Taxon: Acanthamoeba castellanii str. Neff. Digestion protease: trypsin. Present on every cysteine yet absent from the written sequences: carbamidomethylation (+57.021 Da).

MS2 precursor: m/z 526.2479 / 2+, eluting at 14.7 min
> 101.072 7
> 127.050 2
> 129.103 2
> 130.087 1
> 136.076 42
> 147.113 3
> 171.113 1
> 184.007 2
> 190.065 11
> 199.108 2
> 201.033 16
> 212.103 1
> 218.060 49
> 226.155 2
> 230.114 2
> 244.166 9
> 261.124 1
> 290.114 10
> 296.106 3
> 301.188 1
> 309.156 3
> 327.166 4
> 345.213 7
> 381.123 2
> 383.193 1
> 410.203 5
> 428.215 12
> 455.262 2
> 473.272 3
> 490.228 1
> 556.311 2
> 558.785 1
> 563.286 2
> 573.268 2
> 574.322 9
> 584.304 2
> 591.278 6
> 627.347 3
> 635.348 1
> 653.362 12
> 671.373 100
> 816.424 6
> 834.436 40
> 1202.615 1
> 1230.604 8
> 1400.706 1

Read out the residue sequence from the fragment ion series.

Precursor (2+) at m/z 526.2479: neutral mass 1050.481 Da.

y ladder, read from the C-terminal end, beginning with water plus a proton (19.018):
y1 147.113: +128.095 = K
y2 244.166: +97.053 = P
y3 345.213: +101.047 = T
y4 473.272: +128.059 = Q
y5 574.322: +101.050 = T
y6 671.373: +97.051 = P
y7 834.436: +163.063 = Y
Whole peptide (MH+) minus the last y ion: 217.05 = possibly C(+57.02) + G (order not shown)

Starting from a proton (1.007), the b series reads from the N-terminus:
b2 218.060: +217.053 = possibly C(+57.02) + G (order not shown)
b3 381.123: +163.063 = Y

Partial sequence: {217.053}YPTQTPK.

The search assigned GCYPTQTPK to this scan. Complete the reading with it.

The gap of 217.053 is GC(cam), calculated 217.052.
Whole peptide: calculated 1050.480 Da, measured 1050.481.

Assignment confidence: 0.99
Explained peaks: 147.113 y1, 244.166 y2, 345.213 y3, 473.272 y4, 574.322 y5, 671.373 y6, 834.436 y7, 218.060 b2, 381.123 b3, 129.103 y1-H2O, 130.087 y1-NH3, 226.155 y2-H2O, 455.262 y4-H2O, 556.311 y5-H2O, 653.362 y6-H2O, 816.424 y7-H2O, 190.065 a2, 171.113 int(PT-CO), 199.108 int(PT), 212.103 int(TQ-H2O), 230.114 int(TQ), 261.124 int(YP), 309.156 int(PTQ-H2O), 327.166 int(PTQ), 428.215 int(PTQT), 490.228 int(YPTQ), 101.072 imm Q, 136.076 imm Y